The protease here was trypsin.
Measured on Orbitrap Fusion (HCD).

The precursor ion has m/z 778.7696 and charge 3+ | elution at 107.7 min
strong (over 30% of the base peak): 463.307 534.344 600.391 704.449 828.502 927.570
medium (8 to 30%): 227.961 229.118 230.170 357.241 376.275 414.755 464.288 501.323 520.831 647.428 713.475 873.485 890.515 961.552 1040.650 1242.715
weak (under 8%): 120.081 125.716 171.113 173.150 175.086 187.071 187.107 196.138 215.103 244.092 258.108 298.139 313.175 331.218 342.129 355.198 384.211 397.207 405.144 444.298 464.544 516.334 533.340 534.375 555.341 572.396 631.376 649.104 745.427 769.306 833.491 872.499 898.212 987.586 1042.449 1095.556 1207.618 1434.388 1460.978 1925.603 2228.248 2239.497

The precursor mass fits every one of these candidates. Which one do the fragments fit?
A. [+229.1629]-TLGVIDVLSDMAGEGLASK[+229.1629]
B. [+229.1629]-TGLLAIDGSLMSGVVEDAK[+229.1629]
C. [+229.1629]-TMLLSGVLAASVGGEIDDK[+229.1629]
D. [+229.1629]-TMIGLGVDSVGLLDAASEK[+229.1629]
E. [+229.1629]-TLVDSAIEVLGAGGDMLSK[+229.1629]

Option A, [+229.1629]-TLGVIDVLSDMAGEGLASK[+229.1629].

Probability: 0.99
Fragment annotation: int LG (171.11) | int GE (187.07) | int DV-CO (187.11) | int DV (215.10) | int ID (229.12) | cleaved tag (230.17) | int GEG (244.09) | int AGE (258.11) | b1 (331.22) | y1 (376.28) | int SDMA (405.14) | b2 (444.30) | y2 (463.31) | b3 (501.32) | y3-H2O (516.33) | y3 (534.34) | a4 (572.40) | b4 (600.39) | y4 (647.43) | y5 (704.45) | b5 (713.48) | b6 (828.50) | y6 (833.49) | y7-H2O (872.50) | y7-NH3 (873.49) | y7 (890.52) | b7 (927.57) | y8 (961.55) | b8 (1040.65) | y10 (1207.62) | b10 (1242.72)